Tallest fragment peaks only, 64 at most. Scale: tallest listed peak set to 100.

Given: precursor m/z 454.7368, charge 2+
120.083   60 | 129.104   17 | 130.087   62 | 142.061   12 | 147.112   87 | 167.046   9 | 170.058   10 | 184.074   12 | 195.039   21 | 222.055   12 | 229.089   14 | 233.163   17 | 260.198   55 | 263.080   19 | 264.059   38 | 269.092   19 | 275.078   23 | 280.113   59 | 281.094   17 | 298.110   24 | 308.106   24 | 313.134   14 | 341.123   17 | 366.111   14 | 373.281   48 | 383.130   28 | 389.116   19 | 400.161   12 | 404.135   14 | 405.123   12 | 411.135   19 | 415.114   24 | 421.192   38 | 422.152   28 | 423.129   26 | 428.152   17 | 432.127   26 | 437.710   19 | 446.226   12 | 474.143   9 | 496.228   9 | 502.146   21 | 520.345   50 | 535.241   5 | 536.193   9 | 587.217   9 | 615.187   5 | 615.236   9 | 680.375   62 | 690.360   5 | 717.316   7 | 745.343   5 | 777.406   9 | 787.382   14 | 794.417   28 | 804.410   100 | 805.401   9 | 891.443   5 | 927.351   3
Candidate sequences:
1. NNC[+57.0215]FLIK | almost certain, 99%
Modifications: carbamidomethylation on C3
Chemical formula: C40H65N11O11S
Calculated mass: 907.4586 Da
Error: +0.5 ppm
Matched intensity: 37%
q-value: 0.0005
Residues whose order the peaks leave open: none
Peak identities:
ion	m/z
y1	147.11
y2	260.20
y3	373.28
y4	520.35
y5	680.38
y6	794.42
b2	229.09
b3	389.12
b4	536.19
y1-NH3	130.09
precursor-NH3^2	446.23
imm(F)	120.08

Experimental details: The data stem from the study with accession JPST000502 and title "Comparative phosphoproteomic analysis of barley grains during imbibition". Sample conditions: organism: Hordeum vulgare; strain: Golden Promise; material: embryo; extract: phosphopeptide enrichment (HAMMOC, titania). enzyme=trypsin. The measurements were made on TripleTOF 5600.